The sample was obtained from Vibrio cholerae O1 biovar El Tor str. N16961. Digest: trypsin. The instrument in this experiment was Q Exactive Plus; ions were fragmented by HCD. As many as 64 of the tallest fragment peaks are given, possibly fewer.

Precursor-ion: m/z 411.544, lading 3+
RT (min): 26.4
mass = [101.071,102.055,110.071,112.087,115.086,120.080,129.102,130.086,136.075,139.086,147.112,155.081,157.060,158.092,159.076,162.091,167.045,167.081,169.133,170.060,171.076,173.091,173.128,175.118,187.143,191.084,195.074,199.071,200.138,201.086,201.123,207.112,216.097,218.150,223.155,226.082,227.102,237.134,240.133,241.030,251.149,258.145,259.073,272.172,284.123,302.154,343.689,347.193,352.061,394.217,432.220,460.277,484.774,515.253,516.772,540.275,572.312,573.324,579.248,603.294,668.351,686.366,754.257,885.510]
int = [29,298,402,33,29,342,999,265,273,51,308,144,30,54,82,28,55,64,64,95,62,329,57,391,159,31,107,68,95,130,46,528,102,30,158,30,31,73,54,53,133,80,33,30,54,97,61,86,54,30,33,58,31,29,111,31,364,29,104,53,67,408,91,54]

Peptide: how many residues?
11 residues long.

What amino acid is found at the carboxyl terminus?
Lysine (K).

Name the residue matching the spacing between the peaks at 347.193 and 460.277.
Here the gap is 113.084, a match for leucine or isoleucine (L/I) with its residue mass of 113.084.

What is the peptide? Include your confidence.
AEM(ox)AKPEIAEK (confident, 99%)

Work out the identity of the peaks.
m/z 147.112: y1
m/z 347.193: y3
m/z 460.277: y4
m/z 686.366: y6
m/z 343.689: y6²⁺
m/z 885.510: y8
m/z 516.772: y9²⁺
m/z 201.086: b2
m/z 129.102: y1-H2O
m/z 130.086: y1-NH3
m/z 258.145: y2-H2O
m/z 668.351: y6-H2O
m/z 484.774: y9-CH4SO²⁺
m/z 284.123: b3-CH4SO
m/z 173.091: a2
m/z 102.055: immonium E

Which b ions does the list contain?
b2.

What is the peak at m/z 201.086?
That peak, m/z 201.086, is b2: the first 2 residues (AE), charge 1+.

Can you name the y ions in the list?
y1, y3, y4, y6, y8 and y9.